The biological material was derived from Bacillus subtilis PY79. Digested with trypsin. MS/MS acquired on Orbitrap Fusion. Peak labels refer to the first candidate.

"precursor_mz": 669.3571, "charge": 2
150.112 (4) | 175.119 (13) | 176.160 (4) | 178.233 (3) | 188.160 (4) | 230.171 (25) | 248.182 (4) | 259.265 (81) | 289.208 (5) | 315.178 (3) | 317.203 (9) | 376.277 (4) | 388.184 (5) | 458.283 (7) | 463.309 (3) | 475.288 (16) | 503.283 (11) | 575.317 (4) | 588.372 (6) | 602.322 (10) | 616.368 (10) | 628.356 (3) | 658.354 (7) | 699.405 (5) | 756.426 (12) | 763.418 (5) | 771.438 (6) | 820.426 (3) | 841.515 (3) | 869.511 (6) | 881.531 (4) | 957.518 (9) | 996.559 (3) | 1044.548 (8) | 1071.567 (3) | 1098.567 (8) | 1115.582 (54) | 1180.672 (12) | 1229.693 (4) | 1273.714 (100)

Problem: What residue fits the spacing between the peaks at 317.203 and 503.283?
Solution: The spacing comes out at 186.080. That corresponds to tryptophan (W), residue mass 186.079.

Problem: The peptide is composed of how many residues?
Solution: Its length is 9 residues.

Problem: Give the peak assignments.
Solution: 175.119 [y1], 575.317 [y5], 317.203 [b1], 503.283 [b2], 616.368 [b3], 820.426 [b5], 388.184 [y3-NH3], 658.354 [y6-CH4SO], 771.438 [y7-CH4SO], 957.518 [y8-CH4SO], 699.405 [b4-CH4SO], 756.426 [b5-CH4SO], 869.511 [b6-CH4SO], 289.208 [a1], 475.288 [a2], 588.372 [a3], 230.171 [cleaved tag]

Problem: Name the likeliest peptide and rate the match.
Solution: [TMT6plex]-SWLM[Oxidation]GLTER
Assignment confidence: confident, 99%
Competing matches: none close

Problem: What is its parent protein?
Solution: Putative 6-phosphogluconate dehydrogenase YqeC (yqeC, P54448), residues 215 to 223.

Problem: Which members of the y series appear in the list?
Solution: y1 and y5.